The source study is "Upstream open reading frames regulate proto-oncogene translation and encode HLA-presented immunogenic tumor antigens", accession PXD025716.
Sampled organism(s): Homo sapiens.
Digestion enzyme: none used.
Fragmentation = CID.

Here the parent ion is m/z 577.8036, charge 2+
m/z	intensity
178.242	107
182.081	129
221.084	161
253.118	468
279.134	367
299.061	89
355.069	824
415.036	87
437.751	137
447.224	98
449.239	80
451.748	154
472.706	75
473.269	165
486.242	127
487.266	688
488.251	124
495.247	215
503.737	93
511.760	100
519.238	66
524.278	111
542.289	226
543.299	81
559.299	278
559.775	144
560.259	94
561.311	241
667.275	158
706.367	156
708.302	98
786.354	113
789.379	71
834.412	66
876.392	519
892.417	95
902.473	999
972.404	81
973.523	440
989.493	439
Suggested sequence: FPHPINPVAY
Probability correct: 0.90
PTMs: none
Calculated mass: 1153.5920 Da
Explained intensity: 27%
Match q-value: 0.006
Measured neutral mass: 1153.593 Da
Marked peaks:
182.081  y1
253.118  y2
449.239  y4
706.367  b6
451.748  b8++
973.523  b9
487.266  b9++
559.299  internal PHPIN